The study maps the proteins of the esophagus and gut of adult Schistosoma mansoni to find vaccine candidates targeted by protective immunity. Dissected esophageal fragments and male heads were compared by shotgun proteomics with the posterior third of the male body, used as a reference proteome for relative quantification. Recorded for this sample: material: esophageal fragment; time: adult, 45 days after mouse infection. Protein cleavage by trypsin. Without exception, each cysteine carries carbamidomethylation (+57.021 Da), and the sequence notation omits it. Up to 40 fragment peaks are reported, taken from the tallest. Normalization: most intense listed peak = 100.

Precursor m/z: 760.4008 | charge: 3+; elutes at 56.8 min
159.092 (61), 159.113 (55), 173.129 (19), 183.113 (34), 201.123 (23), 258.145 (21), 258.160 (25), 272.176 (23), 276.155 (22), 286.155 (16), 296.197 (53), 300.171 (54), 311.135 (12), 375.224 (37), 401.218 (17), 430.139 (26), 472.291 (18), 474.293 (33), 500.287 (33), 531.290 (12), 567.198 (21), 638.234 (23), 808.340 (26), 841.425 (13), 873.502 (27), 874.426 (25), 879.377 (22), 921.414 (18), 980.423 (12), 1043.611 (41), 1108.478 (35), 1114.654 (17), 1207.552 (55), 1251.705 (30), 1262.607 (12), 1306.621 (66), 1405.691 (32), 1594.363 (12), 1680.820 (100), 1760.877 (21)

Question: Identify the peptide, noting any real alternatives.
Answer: VTLWVPGCDHAGIATQVVVEK
Reliability: 0.99

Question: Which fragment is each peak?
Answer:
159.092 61 imm. W
159.113 55 ?
173.129 19 a2
183.113 34 b2-H2O
201.123 23 b2
258.145 21 y2-H2O
258.160 25 int(WV-CO)
272.176 23 int(LW-CO)
276.155 22 y2
286.155 16 int(WV)
296.197 53 b3-H2O
300.171 54 int(LW)
311.135 12 ?
375.224 37 y3
401.218 17 int(TLW)
430.139 26 int(PGCD)
472.291 18 a4
474.293 33 y4
500.287 33 b4
531.290 12 ?
567.198 21 int(PGCDH)
638.234 23 int(PGCDHA)
808.340 26 ?
841.425 13 ?
873.502 27 y8
874.426 25 ?
879.377 22 ?
921.414 18 ?
980.423 12 ?
1043.611 41 y10
1108.478 35 ?
1114.654 17 y11
1207.552 55 ?
1251.705 30 y12
1262.607 12 ?
1306.621 66 ?
1405.691 32 ?
1594.363 12 ?
1680.820 100 ?
1760.877 21 ?

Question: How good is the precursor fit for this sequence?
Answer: Error +1.1 ppm vs. calculated m/z 760.3999.

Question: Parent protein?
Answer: Valine--tRNA ligase (A0A3Q0KJL0), residues 142 to 162.

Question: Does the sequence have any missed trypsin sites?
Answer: Count: 0.

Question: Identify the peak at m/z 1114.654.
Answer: The ion observed at m/z 1114.654 is y11. It represents the last 11 residues (AGIATQVVVEK), charge 1+.